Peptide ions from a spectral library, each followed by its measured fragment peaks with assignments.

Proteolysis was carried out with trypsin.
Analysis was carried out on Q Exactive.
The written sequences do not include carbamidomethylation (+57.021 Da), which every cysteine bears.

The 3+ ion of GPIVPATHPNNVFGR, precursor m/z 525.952
(155.081,65) "b_2"|(156.076,5)
(159.091,4)|(169.096,10) "PA internal"
(169.133,4) "VP-CO internal"|(175.118,12) "y_1"
(183.112,5)|(183.148,12) "PI-CO internal"
(185.164,6)|(197.128,7) "VP internal"
(200.138,4)|(201.122,5)
(211.117,5) "TH-CO internal"|(211.143,5) "PI internal"
(215.138,11)|(226.117,8)
(239.112,12) "TH internal"|(240.169,24) "a_3"
(249.158,13)|(250.154,7) "b_3-H2O"
(268.164,41) "b_3"|(270.143,8) "PAT internal"
(294.180,4)|(310.149,4) "ATH internal"
(322.211,4)|(338.143,6)
(339.237,15) "a_4"|(361.196,5) "y_3-H2O"
(367.232,5) "b_4"|(379.207,20) "y_3"
(389.190,10)|(407.201,16) "PATH internal"
(425.216,4)|(459.138,4)
(469.223,12)|(470.739,6) "y_8^2"
(478.277,5) "y_4"|(497.279,4)
(521.261,4) "y_9^2"|(572.221,4)
(592.317,3) "y_5"|(596.794,3) "y_11-NH3^2"
(602.346,4)|(605.306,26) "y_11^2"
(643.262,4)|(654.842,3) "y_12^2"
(655.335,4)|(703.395,7)
(706.357,8) "y_6"|(712.327,11)
(776.410,14)|(786.385,5) "y_7-NH3"
(803.411,100) "y_7"|(823.365,6)
(826.388,3)|(828.476,3)
(840.386,4)|(851.403,4)
(937.444,4)|(940.467,10) "y_8"
(1041.506,7)|(1042.528,3)
(1112.554,6) "y_10"|(1209.600,4) "y_11"
Match confidence: very high